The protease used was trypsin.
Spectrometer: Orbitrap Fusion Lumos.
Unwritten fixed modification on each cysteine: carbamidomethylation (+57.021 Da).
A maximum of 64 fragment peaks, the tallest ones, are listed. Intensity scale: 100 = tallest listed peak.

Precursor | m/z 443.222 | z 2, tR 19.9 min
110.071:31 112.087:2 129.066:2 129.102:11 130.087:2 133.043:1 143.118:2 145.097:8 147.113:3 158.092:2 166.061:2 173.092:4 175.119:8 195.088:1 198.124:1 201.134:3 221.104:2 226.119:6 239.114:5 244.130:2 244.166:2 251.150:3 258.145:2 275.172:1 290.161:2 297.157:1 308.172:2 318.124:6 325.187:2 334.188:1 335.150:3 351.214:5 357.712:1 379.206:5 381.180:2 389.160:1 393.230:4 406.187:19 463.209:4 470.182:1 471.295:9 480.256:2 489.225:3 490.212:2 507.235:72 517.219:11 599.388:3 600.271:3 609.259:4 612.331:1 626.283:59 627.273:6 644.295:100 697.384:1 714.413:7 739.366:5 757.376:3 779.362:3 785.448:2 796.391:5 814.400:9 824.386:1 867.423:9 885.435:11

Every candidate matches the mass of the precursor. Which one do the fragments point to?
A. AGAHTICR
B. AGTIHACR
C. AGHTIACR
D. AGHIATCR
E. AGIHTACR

AGIHTACR, option E. Matched fragment ions of the b and y series: 5 for A, 7 for B, 7 for C, 7 for D and 10 for E.

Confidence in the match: high
Interpreted peaks: 110.071 [immonium H]; 112.087 [immonium R-NH3]; 129.066 [b2]; 133.043 [immonium C(cam)]; 145.097 [int(TA-CO)]; 158.092 [y1-NH3]; 173.092 [int(TA)]; 175.119 [y1]; 221.104 [int(HT-H2O)]; 239.114 [int(HT)]; 251.150 [int(IH)]; 308.172 [int(GIH)]; 318.124 [y2-NH3]; 335.150 [y2]; 351.214 [a4]; 379.206 [b4]; 389.160 [y3-NH3]; 406.187 [y3]; 470.182 [int(HTAC)]; 480.256 [b5]; 489.225 [y4-H2O]; 490.212 [y4-NH3]; 507.235 [y4]; 626.283 [y5-H2O]; 627.273 [y5-NH3]; 644.295 [y5]; 739.366 [y6-H2O]; 757.376 [y6]; 796.391 [y7-H2O]; 814.400 [y7]; 885.435 [precursor]